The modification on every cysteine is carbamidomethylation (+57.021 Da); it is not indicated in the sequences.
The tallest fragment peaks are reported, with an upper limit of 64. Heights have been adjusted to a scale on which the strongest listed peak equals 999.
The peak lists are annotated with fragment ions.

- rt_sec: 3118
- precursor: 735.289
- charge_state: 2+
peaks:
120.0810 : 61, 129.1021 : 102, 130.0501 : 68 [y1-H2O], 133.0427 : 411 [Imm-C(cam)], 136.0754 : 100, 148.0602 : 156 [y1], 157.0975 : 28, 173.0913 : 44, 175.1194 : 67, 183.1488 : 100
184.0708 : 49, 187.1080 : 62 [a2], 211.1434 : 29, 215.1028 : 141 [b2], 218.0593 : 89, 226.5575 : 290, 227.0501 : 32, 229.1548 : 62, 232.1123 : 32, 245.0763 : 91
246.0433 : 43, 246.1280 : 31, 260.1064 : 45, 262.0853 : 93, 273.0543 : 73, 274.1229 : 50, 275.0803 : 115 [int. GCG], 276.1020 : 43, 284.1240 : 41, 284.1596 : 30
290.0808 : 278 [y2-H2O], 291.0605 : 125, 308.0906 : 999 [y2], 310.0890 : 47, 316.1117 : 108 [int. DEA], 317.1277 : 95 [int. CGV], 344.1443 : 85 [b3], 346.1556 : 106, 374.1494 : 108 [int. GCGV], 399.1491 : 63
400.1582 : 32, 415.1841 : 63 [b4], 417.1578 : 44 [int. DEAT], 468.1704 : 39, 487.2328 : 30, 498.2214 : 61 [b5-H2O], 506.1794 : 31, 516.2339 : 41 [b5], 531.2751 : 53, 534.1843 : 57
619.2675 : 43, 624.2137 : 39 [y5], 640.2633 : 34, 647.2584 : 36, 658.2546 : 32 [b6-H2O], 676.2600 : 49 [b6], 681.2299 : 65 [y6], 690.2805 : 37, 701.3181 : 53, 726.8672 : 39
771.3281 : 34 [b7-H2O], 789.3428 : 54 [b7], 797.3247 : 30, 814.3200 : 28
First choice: VDEATCIGCGVCE, very strong, 99%
Elemental formula: C56H92N16O24S3 | Theoretical neutral mass: 1468.5633 Da | Explained intensity: 55% | Cleavages seen: 9 of 12 | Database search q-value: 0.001 | Protein's organism: Fervidobacterium changbaicum

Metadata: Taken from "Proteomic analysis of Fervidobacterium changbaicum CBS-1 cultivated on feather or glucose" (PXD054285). The analysed material came from Fervidobacterium changbaicum. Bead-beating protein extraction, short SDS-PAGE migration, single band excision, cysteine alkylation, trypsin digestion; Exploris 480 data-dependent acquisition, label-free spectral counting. The sample: strain: CBS-1; genome: CP026721. The protein sample was treated with trypsin for digestion. Recorded on Orbitrap Exploris 480.